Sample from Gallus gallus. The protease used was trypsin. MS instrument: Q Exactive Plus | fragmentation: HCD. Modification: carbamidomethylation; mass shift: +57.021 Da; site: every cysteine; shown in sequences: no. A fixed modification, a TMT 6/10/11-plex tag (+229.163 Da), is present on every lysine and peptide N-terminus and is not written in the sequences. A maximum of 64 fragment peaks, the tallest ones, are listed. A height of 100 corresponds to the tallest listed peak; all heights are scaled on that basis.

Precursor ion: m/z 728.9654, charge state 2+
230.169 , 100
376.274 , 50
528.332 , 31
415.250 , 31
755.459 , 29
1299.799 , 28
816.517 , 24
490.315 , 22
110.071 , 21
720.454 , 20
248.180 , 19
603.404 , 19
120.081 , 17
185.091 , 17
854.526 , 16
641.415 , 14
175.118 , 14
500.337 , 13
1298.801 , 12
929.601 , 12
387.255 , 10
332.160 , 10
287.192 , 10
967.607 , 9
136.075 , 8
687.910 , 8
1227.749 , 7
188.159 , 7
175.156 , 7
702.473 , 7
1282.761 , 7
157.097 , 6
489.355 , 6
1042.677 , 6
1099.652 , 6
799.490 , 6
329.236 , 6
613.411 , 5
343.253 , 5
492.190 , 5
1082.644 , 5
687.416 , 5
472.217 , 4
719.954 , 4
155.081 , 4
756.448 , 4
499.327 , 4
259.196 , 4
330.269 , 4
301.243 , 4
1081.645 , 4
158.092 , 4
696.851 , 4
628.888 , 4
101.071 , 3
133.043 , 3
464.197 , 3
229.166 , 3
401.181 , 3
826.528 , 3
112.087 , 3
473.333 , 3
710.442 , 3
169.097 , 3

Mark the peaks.
101.071 (Imm-Q), 230.169 (tag ion), 259.196 (a(1)), 287.192 (b(1)), 376.274 (y(1)), 387.255 (a(2)), 415.250 (b(2)), 490.315 (y(2)), 500.337 (a(3)), 528.332 (b(3)), 603.404 (y(3)), 641.415 (b(4)), 702.473 (y(4)), 719.954 (precursor-H2O 2+), 720.454 (precursor-NH3 2+), 755.459 (b(5)), 799.490 (y(5)-NH3), 816.517 (y(5)), 826.528 (a(6)), 854.526 (b(6)), 929.601 (y(6)), 967.607 (b(7)), 1042.677 (y(7)), 1081.645 (b(8)), 1082.644 (b(8) isotope)

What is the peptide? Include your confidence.
GQIINVLNK, confident

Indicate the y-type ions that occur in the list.
y1, y2, y3, y4, y5, y6 and y7.